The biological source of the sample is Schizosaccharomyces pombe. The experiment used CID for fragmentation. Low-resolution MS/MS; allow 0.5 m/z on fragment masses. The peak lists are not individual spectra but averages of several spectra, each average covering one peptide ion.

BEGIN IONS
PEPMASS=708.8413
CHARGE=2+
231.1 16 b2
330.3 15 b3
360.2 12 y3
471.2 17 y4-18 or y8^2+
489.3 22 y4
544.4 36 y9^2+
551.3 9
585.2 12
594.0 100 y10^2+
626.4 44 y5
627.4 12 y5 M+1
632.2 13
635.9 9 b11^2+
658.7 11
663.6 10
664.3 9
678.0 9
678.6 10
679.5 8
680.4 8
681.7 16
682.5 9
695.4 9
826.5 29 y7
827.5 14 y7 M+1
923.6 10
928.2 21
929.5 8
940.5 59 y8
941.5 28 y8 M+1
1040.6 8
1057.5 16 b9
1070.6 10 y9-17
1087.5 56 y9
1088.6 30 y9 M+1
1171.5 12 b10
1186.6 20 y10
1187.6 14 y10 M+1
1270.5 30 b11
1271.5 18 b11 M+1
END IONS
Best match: TEVFNEAHENVK (confidence 0.99)
Modifications: none | Cleavages seen: 9 of 11 | From protein: Glycerol-3-phosphate dehydrogenase [NAD(+)] 1 (gpd1, P21696) | Position in protein: 75-86 | Organism: Schizosaccharomyces pombe